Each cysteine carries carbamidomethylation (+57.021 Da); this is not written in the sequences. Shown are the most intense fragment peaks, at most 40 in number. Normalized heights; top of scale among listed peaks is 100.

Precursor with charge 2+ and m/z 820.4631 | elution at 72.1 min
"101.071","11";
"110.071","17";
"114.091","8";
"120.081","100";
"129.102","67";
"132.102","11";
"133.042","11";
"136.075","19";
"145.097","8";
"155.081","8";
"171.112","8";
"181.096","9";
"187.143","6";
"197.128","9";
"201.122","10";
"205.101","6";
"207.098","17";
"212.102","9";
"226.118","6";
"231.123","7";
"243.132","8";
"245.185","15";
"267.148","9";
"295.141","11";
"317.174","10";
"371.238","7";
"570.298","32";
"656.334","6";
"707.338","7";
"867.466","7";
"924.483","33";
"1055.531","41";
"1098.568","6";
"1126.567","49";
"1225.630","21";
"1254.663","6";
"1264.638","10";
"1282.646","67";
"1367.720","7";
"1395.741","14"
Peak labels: {"y1+ +L": 132.10, "y2+ +L": 245.19, "b5+": 570.30, "b8+ +PTV": 867.47, "b9+ +G": 924.48, "b10+ +M": 1055.53, "b11+ +A": 1126.57, "b12+ +V": 1225.63, "b13+ +G": 1282.65, "b14+ +I": 1395.74, "y1-H2O+": 114.09, "b13-H2O+": 1264.64, "a11+": 1098.57, "a13+": 1254.66, "internal-GI": 171.11, "internal-TV": 201.12, "imm(Q)": 101.07}
Sequences that fit:
- RQDGIPTVGMAVGILL [almost certain, 99%]
Modified residues: none
Formula: C72H126N20O21S
Calculated monoisotopic mass: 1638.9127 Da
Intensity explained: 49%
Bonds covered: 9 of 15
Source protein: Cadherin-17 (Cdh17, Q9R100)
Taxon: Mus musculus
Residues whose order the peaks leave open: R1-I5, P6-V8

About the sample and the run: The sample material stems from Mus musculus. The peptides were not produced by a protease digestion step. Data acquired on Q Exactive.